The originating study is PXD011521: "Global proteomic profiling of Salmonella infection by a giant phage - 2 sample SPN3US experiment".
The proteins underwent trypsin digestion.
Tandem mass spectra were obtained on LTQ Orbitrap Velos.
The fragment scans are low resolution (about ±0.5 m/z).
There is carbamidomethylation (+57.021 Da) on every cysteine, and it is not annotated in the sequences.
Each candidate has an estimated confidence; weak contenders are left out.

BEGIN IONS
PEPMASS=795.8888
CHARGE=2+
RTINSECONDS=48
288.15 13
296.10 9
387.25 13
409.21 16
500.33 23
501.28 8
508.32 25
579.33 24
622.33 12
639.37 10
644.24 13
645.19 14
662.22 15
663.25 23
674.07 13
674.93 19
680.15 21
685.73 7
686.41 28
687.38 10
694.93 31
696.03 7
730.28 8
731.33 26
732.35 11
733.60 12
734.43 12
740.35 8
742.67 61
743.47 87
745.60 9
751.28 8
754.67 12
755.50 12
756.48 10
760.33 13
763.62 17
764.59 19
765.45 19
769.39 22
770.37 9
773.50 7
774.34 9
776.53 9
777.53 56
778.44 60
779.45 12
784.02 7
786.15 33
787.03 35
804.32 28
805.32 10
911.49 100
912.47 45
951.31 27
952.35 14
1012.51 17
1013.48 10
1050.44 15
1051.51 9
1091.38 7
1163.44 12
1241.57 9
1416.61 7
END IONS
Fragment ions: {"288.15": "y2 +LR", "387.25": "y3 +V", "500.33": "y4 +L", "686.41": "y6 +GE", "911.49": "y8 +PQ", "1012.51": "y9 +T", "1241.57": "y11 +DN", "694.93": "y12++ +M(+15.99)", "745.60": "y13++ +T", "579.33": "b5", "680.15": "b6 +T", "777.53": "b7 +P", "1091.38": "b10 +QGE", "1416.61": "b13 +LVL", "685.73": "y12-H2O++", "662.22": "b6-H2O", "663.25": "b6-NH3", "760.33": "b7-NH3", "787.03": "prec-H2O++", "501.28": "y4 iso1", "687.38": "y6 iso1", "912.47": "y8 iso1", "1013.48": "y9 iso1"}
Top candidate: TTM(+15.99)DNTPQGELVLR - 99%
Calculated mass: 1589.7719 Da
Matched intensity: 41%
Backbone bonds with an ion: 11 of 13
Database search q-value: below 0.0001
Precursor neutral mass: 1589.763 Da
Residues whose order the peaks leave open: D4-N5, G9-E10